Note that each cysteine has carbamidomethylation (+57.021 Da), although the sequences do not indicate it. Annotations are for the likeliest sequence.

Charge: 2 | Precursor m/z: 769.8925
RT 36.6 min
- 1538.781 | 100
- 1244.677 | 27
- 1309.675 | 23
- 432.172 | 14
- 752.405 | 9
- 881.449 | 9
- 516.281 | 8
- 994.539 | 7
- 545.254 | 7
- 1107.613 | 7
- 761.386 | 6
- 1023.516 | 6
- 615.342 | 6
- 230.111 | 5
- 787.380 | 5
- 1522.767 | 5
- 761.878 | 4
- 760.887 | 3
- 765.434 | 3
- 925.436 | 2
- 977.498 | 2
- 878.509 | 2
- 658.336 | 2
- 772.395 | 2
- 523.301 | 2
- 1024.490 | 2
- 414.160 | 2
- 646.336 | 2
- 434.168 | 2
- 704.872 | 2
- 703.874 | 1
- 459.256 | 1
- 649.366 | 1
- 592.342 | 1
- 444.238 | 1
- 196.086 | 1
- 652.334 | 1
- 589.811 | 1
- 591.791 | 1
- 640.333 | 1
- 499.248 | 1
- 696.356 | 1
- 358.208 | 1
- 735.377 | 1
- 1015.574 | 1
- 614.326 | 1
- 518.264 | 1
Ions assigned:
  230.111 y2 +PN
  358.208 y3 +K
  459.256 y4 +T
  516.281 y5 +G
  615.342 y6 +V
  752.405 y7 +H
  881.449 y8 +E
  994.539 y9 +L
  1107.613 y10 +L
  1244.677 y11 +H
  432.172 b3 +MYH
  545.254 b4 +L
  658.336 b5 +L
  787.380 b6 +E
  1023.516 b8 +HV
  1309.675 b11 +GTK
  703.874 b12(2+) +P
  499.248 y5-NH3
  735.377 y7-NH3
  977.498 y9-NH3
  614.326 y11-NH3(2+)
  414.160 b3-H2O
  640.333 b5-H2O
  646.336 b11-H2O(2+)
  760.887 precursor-H2O(2+)
  761.386 precursor-NH3(2+)
  1538.781 precursor
Top candidate: MYHLLEHVGTKPN [99%]
Calculated monoisotopic mass: 1537.7711 Da
Mass error: -0.4 ppm
Bonds covered: 11 of 12
Cleavage: one end was not made by the enzyme
Residues the ladder does not order: M1-Y2

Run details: The sample was taken from Flavobacterium johnsoniae. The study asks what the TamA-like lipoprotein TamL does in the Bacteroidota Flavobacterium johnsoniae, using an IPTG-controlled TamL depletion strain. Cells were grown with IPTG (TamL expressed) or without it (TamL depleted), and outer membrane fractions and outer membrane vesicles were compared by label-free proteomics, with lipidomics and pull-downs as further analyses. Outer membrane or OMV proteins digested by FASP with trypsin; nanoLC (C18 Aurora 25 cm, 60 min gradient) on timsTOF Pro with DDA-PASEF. Recorded for this sample: medium: CYE medium. The protease used was trypsin. Source instrument: timsTOF Pro.